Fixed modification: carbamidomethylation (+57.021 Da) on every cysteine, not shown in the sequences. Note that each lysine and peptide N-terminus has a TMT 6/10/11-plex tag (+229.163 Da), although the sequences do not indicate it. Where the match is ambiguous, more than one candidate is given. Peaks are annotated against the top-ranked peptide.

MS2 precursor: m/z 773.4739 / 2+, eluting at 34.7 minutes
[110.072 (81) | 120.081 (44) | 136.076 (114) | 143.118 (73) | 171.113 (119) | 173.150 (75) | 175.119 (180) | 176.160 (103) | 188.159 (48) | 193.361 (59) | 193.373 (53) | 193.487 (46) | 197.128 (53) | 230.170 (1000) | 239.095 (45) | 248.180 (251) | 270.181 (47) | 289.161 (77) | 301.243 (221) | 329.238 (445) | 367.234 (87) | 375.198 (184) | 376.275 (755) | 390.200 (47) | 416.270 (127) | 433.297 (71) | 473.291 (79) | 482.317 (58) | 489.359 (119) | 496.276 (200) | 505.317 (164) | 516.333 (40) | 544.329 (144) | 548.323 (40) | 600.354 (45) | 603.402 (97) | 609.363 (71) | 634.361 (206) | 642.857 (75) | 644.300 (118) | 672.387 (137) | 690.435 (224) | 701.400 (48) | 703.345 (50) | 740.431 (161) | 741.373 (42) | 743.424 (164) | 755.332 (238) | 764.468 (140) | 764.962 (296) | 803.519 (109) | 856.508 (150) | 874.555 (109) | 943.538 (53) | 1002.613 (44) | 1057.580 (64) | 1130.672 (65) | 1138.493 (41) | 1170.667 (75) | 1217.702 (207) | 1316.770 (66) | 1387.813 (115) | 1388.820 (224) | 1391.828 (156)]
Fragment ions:
376.28  y1
489.36  y2
603.40  y3
690.44  y4
803.52  y5
874.56  y6
1002.61  y7
1130.67  y9
1217.70  y10
329.24  b1
416.27  b2
473.29  b3
544.33  b4
672.39  b5
743.42  b6
856.51  b7
943.54  b8
1057.58  b9
1170.67  b10
600.35  y10-H2O++
301.24  a1
516.33  a4
764.47  parent-H2O++
764.96  parent-NH3++
230.17  whole tag
Match: VSGAQALSNLK
Confidence in the match: 0.99
Modifications: only the fixed ones; Monoisotopic mass: 1544.9292 Da; Mass error: +2.6 ppm; Intensity explained: 56%; Bond coverage: 10 of 10; From protein: Membrane protein involved in the export of O-antigen and teichoic acid (DQK91_16090, A0A6P1ZGG9); Position in protein: 214-224; Protein's organism: Oceanidesulfovibrio marinus; Order taken from the database: none

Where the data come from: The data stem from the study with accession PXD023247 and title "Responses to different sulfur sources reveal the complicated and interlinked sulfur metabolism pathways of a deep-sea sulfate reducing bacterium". The sample analysed here came from Oceanidesulfovibrio marinus. Recorded for this sample: run type: fraction series; strain: CS1; material: cells. The enzyme used for digestion was trypsin. The fragmentation method was HCD, and the measurements were made on Q Exactive Plus.